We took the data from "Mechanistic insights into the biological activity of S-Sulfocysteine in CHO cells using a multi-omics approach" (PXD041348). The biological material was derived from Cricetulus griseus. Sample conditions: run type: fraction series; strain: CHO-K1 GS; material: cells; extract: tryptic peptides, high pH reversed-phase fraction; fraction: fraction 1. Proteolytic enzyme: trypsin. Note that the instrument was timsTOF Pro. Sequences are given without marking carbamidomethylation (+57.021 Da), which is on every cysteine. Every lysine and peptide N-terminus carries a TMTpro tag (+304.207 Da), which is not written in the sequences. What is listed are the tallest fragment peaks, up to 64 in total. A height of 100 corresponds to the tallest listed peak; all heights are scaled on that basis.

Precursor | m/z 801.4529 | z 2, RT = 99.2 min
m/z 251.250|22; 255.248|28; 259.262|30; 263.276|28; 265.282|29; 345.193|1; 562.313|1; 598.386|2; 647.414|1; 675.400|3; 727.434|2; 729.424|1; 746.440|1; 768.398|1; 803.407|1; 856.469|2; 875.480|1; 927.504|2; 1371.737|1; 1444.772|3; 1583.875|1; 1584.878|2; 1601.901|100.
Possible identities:
#1 QEIAEEFK	good, 90%
PTMs: only the fixed ones
Elemental formula: C60[13C]14H118N12[15N]4O22
Precursor mass error: -2.8 ppm
Intensity explained: 44%
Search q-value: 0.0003
Measured neutral mass: 1600.891 Da
Residues the ladder does not order: Q1-E2, F7-K8
Fragment annotation:
mz,ion
562.313,b2
598.386,y2
647.414,a3
675.400,b3
727.434,y3
729.424,b4-NH3
746.440,b4
856.469,y4
875.480,b5
927.504,y5
1601.901,p